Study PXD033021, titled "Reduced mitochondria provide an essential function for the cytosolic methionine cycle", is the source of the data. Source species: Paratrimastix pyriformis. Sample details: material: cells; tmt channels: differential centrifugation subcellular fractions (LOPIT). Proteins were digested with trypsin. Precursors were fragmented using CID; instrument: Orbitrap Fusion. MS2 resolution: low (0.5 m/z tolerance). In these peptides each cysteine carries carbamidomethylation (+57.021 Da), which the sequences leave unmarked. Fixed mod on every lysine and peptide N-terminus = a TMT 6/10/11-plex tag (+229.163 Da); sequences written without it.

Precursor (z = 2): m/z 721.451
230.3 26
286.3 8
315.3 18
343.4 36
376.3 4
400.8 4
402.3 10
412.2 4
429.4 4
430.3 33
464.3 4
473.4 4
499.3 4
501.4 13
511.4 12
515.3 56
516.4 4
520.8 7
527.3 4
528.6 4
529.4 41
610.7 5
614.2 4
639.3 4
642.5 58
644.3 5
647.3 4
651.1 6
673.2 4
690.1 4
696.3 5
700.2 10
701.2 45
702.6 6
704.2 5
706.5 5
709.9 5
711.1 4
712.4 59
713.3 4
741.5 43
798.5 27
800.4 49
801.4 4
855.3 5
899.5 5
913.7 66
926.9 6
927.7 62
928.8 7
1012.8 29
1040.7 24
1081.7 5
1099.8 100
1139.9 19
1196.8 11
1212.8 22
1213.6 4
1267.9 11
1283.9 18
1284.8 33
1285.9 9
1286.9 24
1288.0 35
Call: LSVLVGELVGAR (very strong, 99%)
Modified residues: only the fixed ones
Calculated monoisotopic mass: 1440.8867 Da
Share of listed intensity explained: 75%
Cleavages seen: 11 of 11
Source protein: Nucleolar protein 58 (PAPYR_4660, A0ABQ8URK7)
Neutral mass: 1440.887 Da
Residues whose order the peaks leave open: none
Interpreted peaks:
- 286.3: y3-NH3
- 315.3: a1
- 343.4: b1
- 400.8: y8^2+
- 402.3: y4 or a2
- 412.2: b2-H2O
- 430.3: b2
- 501.4: a3
- 511.4: b3-H2O
- 515.3: y5
- 516.4: y5 isotope
- 529.4: b3
- 642.5: b4
- 644.3: y6
- 701.2: y7
- 712.4: precursor-H2O^2+
- 741.5: b5
- 798.5: b6
- 800.4: y8
- 801.4: y8 isotope
- 899.5: a7
- 913.7: y9
- 927.7: b7
- 928.8: b7 isotope
- 1012.8: y10
- 1040.7: b8
- 1081.7: y11-H2O
- 1099.8: y11
- 1139.9: b9
- 1196.8: b10
- 1267.9: b11